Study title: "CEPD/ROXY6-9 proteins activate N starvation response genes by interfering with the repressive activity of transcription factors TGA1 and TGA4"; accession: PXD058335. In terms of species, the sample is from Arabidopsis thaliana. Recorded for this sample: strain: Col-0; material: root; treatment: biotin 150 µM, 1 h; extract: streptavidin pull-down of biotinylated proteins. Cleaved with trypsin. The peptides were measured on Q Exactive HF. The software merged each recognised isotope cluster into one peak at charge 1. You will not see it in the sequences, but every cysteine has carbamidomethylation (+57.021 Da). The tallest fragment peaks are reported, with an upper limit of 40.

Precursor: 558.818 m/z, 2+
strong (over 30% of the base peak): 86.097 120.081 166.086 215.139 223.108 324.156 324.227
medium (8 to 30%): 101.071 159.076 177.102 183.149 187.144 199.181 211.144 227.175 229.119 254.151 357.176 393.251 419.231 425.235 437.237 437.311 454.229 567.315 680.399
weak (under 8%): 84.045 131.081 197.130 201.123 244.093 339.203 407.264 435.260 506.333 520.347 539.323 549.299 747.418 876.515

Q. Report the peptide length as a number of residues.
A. 10 residues.

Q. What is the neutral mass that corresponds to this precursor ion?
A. Take the m/z, subtract 1.00728, multiply what remains by 2, and you get 1115.621 Da.

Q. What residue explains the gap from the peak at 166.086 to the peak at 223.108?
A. The two peaks differ by 57.022; this matches glycine (G), residue mass 57.021.

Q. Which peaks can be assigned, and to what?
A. 84.045 (Q-NH3 immonium) | 86.097 (L/I immonium) | 101.071 (Q immonium) | 120.081 (F immonium) | 131.081 (internal-TG-CO) | 159.076 (internal-TG) | 166.086 (y1) | 183.149 (internal-PI-CO) | 187.144 (internal-LT-CO) | 197.130 (internal-LT-H2O) | 199.181 (internal-II-CO) | 201.123 (a2) | 211.144 (internal-PI) | 215.139 (internal-LT) | 223.108 (y2) | 227.175 (internal-II) | 229.119 (b2) | 244.093 (internal-DQ) | 324.156 (y3) | 324.227 (internal-PII) | 339.203 (internal-QPI) | 357.176 (b3) | 419.231 (y4-H2O) | 437.237 (y4) | 437.311 (internal-PIIL) | 454.229 (b4) | 539.323 (a5) | 549.299 (b5-H2O) | 567.315 (b5) | 680.399 (b6) | 876.515 (b8-H2O)

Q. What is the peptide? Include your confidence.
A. LDQPIILTGF
Confidence: confident, 99%

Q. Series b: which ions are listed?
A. b2, b3, b4, b5 and b6.